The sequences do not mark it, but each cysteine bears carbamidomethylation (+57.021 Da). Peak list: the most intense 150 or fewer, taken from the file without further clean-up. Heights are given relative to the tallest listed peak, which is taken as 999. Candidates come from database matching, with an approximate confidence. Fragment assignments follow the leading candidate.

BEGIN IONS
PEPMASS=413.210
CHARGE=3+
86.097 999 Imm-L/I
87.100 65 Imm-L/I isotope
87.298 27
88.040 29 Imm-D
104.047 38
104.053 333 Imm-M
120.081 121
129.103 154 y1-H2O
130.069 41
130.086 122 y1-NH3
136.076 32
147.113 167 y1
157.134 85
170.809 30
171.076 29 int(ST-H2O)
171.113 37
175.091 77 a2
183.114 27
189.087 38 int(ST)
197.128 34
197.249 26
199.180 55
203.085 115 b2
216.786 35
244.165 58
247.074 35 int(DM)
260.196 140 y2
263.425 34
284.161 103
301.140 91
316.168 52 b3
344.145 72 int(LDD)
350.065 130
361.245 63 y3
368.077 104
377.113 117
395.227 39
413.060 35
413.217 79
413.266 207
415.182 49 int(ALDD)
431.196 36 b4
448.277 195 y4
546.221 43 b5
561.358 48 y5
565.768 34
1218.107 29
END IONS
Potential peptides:
1. MALDDMISTLK 0.99
Molecular formula: C52H92N12O18S2
Monoisotopic mass: 1236.6094 Da
Intensity explained: 63%
Bonds covered: 9 of 10
Source protein: T-complex protein 1 subunit gamma (Cct3, P80318)
Species: Mus musculus
Measured neutral mass: 1236.608 Da

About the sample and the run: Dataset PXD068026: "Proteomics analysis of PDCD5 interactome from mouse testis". Sample from Mus musculus. Sample conditions: material: testis; genotype: wild type; extract: PDCD5 immunoprecipitate. Cleaved with trypsin. Spectra were acquired on Q Exactive Plus. Fragment m/z values are singly charged equivalents where a charge could be assigned, and as recorded otherwise.